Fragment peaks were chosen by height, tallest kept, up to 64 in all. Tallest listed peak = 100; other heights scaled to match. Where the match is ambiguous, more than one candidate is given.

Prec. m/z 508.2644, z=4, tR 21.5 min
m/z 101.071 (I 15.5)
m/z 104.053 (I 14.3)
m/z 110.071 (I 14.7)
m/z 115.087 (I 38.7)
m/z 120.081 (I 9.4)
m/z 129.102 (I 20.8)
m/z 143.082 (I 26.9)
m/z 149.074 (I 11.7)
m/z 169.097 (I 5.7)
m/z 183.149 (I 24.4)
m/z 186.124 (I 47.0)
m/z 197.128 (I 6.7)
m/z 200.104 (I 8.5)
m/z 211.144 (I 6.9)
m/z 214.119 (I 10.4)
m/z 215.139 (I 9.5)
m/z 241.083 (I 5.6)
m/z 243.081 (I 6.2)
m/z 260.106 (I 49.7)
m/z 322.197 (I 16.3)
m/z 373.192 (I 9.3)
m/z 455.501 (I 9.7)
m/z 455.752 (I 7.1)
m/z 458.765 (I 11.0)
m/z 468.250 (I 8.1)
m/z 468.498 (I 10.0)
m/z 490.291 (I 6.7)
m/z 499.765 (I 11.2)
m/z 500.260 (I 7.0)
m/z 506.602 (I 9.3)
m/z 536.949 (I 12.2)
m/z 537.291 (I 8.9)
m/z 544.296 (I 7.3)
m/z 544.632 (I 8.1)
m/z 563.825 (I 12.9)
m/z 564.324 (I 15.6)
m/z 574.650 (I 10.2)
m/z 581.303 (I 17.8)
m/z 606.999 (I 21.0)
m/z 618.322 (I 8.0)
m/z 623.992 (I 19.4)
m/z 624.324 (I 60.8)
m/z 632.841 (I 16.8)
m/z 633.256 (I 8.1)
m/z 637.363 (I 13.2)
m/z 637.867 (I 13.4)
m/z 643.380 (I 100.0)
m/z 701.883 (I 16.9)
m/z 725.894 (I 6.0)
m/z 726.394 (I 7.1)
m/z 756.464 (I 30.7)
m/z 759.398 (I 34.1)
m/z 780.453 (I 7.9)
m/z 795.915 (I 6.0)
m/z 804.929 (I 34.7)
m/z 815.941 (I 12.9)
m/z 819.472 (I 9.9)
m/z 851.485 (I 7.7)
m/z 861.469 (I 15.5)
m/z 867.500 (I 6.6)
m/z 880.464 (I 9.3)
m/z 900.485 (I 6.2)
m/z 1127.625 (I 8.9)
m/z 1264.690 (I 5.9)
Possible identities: {"AAQELDEFFKAHPDRKK": "90%"}
Chemical formula: C91H140N26O27
Matched intensity: 41%
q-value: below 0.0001
Protein: Peptidase M43 pregnancy-associated plasma-A domain-containing protein (Amuc_1119, B2UR60)
Neutral mass: 2029.028 Da
Order not fixed by the main ion series: P13-K17
Assigned peaks: 101.071 Q immonium, 110.071 H immonium, 115.087 a2, 120.081 F immonium, 129.102 y1-H2O, 143.082 b2, 322.197 y5++, 490.291 y8++, 506.602 y12+++, 544.296 y13+++, 544.632 y13+++ isotope, 563.825 y9++, 564.324 y9++ isotope, 637.363 y10++, 637.867 y10++ isotope, 643.380 y5, 701.883 y11++, 759.398 y12++, 780.453 y6, 815.941 y13++, 851.485 y7, 880.464 y14++

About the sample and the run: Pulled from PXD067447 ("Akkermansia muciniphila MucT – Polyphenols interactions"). Species: Akkermansia muciniphila ATCC BAA-835. Conditions of this sample: strain: MucT (ATCC BAA-835); material: cells; medium: basal medium; treatment: vehicle control; time: 12 h. The proteins had been digested by trypsin. Peptides were fragmented with HCD and the spectra were recorded on Orbitrap Exploris 480.